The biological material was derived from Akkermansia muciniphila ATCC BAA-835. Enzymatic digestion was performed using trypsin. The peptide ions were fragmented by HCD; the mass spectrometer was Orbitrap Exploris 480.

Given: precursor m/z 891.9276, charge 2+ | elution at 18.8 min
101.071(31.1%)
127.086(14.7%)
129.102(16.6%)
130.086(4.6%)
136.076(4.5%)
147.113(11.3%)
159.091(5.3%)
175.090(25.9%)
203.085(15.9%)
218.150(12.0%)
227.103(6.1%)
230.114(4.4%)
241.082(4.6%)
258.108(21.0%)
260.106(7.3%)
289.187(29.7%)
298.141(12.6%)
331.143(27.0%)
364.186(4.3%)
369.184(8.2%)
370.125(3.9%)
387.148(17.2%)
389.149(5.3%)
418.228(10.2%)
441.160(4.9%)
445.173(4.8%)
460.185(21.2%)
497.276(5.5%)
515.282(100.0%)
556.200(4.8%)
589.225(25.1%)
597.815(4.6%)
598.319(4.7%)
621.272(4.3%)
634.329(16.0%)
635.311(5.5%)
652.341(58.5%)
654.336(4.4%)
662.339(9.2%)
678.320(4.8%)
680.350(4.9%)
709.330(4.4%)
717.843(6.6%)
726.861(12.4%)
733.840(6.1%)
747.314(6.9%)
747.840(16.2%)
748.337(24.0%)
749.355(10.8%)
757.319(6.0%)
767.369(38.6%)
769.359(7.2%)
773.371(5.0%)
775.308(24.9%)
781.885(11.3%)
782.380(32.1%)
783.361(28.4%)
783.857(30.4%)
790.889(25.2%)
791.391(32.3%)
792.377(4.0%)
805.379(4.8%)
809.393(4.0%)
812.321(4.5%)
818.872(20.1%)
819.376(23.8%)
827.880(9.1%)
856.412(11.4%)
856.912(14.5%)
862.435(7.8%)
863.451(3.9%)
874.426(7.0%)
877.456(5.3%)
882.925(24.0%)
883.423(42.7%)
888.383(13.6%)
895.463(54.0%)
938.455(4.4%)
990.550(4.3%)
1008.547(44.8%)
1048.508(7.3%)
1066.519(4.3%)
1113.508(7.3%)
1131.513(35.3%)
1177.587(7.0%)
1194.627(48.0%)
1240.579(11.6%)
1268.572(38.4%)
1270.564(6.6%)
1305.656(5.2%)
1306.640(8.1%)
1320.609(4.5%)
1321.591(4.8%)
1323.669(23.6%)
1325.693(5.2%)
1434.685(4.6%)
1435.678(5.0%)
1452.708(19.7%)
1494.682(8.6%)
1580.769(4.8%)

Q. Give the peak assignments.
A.
* 515.282 = y5+
* 652.341 = y6+
* 895.463 = y8+
* 1194.627 = y10+
* 1008.547 = y9+
* 883.423 = precursor-H2O++ isotope
* 767.369 = y7+
* 1268.572 = b10+
* 1131.513 = b9+
* 791.391 = y13++ isotope
* 782.380 = y13-NH3++
* 101.071 = imm(Q)
* 783.857 = b13++ isotope
* 289.187 = y3+
* 783.361 = b13++
* 331.143 = b3+
* 175.090 = a2+
* 790.889 = y13++
* 589.225 = b5+
* 775.308 = b6+
* 748.337 = b12++ isotope
* 882.925 = precursor-H2O++
* 819.376 = b14++ isotope
* 1323.669 = y11+
* 460.185 = b4+
* 258.108 = internal QE
* 818.872 = b14++
* 1452.708 = y12+
* 387.148 = internal QEE
* 129.102 = y1-H2O+
* 747.840 = b12++
* 634.329 = y6-H2O+
* 203.085 = b2+
* 856.912 = y14++ isotope
* 888.383 = b7+
* 298.141 = internal PEA
* 726.861 = y12++
* 218.150 = y2+
* 1240.579 = a10+
* 856.412 = y14++
* 147.113 = y1+
* 781.885 = y13-H2O++
* 749.355 = y7-H2O+
* 418.228 = y4+
* 662.339 = y11++
* 1306.640 = y11-NH3+
* 1113.508 = b9-H2O+
* 260.106 = internal MQ
* 747.314 = a6+
* 227.103 = internal PE
* 635.311 = y6-NH3+
* 497.276 = y5-H2O+
* 877.456 = y8-H2O+
* 389.149 = internal MQE
* 159.091 = imm(W)
* 1305.656 = y11-H2O+
* 1435.678 = y12-NH3+
* 1580.769 = y13+
* 445.173 = internal EEW
* 598.319 = y10++ isotope
* 130.086 = y1-NH3+
* 597.815 = y10++
* 230.114 = internal QE-CO

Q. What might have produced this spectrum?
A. AMQEEWLKDHPEAAK
Confidence: very high
Runners-up: -

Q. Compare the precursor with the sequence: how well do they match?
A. Expected m/z 891.9276; deviation 0.0 ppm.